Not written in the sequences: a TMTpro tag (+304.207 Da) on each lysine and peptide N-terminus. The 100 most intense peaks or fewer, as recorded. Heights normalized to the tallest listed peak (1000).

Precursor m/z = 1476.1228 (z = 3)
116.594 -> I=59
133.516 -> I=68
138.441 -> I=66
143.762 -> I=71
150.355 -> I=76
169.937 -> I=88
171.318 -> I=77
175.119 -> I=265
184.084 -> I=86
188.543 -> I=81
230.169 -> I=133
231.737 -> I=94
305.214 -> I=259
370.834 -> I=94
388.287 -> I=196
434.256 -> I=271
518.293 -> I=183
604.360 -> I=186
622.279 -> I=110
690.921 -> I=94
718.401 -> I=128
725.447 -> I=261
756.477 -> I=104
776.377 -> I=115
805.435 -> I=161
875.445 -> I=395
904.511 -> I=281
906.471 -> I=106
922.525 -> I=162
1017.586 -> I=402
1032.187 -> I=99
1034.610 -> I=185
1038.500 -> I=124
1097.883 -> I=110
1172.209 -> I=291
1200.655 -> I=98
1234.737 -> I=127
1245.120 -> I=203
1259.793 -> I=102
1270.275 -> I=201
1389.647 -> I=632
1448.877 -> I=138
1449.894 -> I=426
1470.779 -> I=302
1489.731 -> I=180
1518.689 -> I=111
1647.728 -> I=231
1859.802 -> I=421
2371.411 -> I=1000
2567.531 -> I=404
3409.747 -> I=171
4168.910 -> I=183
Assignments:
175.119  y1
305.214  intact tag
434.256  b1
518.293  y4
604.360  b3
718.401  b4
725.447  b8^2
776.377  y6
805.435  b5
875.445  y7
904.511  b6
922.525  internal PTQYK
1017.586  b7
1234.737  b14^2
1389.647  y12
1449.894  b8
1518.689  y13
1647.728  y14
1859.802  y16
2371.411  b13
2567.531  b15
3409.747  y24
Hits:
1. EGLNSVIKPTQYKPVPDEEPNSTDVEETLER	99%
Modifications: only the fixed ones | Chemical formula: C175[13C]21H316N42[15N]6O66 | Error: +2.1 ppm | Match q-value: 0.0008 | Taxon: Mus musculus | Residues whose order the peaks leave open: G2-L3, P9-K13, P16-D17, P20-D24, T28-E30

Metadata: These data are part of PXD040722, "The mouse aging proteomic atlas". Sample from Mus musculus. The sample: strain: C57BL/6J; genotype: wild type; mixed in run: ages 6, 15, 24 and 30 months. Proteins were digested with trypsin. The experiment used Orbitrap Fusion Lumos as its mass spectrometer.